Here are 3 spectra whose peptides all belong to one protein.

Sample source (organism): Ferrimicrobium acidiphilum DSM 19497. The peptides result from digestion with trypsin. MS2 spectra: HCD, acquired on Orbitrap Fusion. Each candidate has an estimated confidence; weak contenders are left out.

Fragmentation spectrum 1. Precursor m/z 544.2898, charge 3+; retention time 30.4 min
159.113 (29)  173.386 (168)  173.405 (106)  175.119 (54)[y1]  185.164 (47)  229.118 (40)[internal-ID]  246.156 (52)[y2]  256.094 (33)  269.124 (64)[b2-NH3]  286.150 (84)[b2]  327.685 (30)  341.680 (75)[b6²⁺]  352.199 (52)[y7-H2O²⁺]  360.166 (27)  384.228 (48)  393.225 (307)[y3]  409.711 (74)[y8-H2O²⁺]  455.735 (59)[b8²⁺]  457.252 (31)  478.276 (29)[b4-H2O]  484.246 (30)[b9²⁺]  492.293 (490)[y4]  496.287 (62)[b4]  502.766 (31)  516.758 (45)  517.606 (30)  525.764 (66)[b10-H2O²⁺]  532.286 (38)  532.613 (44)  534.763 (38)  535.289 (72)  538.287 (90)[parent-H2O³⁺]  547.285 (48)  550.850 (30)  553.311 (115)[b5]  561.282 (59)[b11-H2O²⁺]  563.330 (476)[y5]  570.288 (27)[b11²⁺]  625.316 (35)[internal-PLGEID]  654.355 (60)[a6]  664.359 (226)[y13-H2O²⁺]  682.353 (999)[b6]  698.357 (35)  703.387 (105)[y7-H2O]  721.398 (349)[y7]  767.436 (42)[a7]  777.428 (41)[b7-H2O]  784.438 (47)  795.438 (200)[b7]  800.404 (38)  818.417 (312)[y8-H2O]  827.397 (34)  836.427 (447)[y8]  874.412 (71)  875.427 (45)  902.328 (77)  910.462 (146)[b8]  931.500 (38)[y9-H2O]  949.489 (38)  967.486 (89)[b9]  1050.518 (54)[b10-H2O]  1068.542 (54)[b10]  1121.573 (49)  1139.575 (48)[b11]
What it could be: {"ERPLGEIDGTAVFAR": "99%"}

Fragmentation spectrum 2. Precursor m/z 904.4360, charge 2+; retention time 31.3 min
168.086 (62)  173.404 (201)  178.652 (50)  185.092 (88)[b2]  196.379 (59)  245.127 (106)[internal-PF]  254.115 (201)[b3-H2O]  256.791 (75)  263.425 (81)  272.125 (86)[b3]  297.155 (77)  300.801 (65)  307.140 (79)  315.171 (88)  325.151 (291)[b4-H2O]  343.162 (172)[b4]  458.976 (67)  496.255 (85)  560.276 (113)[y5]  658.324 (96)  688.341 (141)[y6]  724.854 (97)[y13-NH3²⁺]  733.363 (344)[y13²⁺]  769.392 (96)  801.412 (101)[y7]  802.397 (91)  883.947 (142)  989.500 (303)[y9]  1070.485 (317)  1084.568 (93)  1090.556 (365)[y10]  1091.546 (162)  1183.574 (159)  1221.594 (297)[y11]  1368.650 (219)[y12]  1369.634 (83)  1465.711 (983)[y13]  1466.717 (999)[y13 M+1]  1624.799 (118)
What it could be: {"SPSAPFMTSTLQQEAGR": "99%"}

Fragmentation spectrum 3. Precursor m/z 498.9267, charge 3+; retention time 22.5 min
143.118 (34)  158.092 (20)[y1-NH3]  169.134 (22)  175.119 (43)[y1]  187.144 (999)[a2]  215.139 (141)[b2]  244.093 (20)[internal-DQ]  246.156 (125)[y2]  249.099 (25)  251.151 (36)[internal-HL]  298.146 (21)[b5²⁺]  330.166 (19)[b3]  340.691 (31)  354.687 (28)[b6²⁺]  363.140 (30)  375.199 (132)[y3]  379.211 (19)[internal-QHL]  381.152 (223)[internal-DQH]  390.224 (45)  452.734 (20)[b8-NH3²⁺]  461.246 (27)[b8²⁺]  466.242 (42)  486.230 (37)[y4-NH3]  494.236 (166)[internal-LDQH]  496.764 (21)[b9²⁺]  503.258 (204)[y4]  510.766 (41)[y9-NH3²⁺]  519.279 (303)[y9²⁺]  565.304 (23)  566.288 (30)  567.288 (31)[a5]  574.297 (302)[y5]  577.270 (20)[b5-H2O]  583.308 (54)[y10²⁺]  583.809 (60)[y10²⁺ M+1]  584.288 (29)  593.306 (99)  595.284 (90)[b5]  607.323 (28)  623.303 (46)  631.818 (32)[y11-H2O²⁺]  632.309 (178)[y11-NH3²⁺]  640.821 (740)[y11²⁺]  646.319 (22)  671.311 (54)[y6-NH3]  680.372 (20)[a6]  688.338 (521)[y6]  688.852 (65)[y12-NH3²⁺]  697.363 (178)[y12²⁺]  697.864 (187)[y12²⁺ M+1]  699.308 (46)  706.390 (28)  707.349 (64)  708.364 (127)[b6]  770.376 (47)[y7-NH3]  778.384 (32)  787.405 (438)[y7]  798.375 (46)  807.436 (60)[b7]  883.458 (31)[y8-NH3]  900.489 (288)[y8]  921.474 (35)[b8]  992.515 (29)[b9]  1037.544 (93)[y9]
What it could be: {"TLDQHLVNAQEAR": "99%"}

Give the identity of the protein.
DNA topoisomerase 1 (topA, A0A0D8FUM1).

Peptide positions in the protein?
TLDQHLVNAQEAR (140-152), SPSAPFMTSTLQQEAGR (285-301), ERPLGEIDGTAVFAR (677-691).

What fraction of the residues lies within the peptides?
Covered: 45 of 862 residues = 5%.